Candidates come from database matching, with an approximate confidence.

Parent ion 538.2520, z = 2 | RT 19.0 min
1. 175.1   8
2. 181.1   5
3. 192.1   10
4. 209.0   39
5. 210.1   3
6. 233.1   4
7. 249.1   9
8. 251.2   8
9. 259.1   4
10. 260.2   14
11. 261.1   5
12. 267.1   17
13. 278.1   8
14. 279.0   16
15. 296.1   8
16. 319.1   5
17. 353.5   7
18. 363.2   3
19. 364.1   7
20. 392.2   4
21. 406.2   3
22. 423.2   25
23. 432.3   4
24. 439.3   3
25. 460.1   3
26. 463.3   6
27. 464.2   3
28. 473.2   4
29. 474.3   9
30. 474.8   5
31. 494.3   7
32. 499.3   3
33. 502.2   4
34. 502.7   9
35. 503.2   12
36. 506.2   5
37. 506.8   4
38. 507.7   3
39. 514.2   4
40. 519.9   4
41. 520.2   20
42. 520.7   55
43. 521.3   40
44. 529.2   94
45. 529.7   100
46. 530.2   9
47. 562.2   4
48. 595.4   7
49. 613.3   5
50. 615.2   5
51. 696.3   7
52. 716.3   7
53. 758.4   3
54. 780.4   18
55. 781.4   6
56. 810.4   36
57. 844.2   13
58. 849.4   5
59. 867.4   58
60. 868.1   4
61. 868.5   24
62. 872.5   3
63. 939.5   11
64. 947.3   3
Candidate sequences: {"AHSSMVGMAGK": "firm"}
Mods: none | Formula: C43H74N14O14S2 | Calculated mass: 1074.4950 Da | Share of listed intensity explained: 34% | Cleavages seen: 7 of 10 | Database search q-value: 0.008 | Protein match: Multifunctional fusion protein (AB1Y20_019795, A0AB34JV15) | Measured neutral mass: 1074.489 Da | Order not fixed by the main ion series: S4-M5, M8-A9, G10-K11
What each peak is: 529.7 precursor-18^2, 867.4 y9, 209.0 b2, 780.4 y8, 503.2 y10^2, 278.1 b3-18, 296.1 b3, 595.4 b6-18, 781.4 y8 M+1, 463.3 y5, 849.4 y9-18, 181.1 a2, 613.3 b6, 562.2 y6, 514.2 b5, 406.2 y4, 872.5 b9

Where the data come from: The sample is from Prymnesium parvum. Recorded for this sample: strain: 12B1; material: lyophilized cell pellet; extract: tryptic peptides (urea/SDS lysate). Peptides were generated by digestion with trypsin. Fragmentation: CID; instrument: Orbitrap Fusion. The fragment scans are low resolution (about ±0.5 m/z).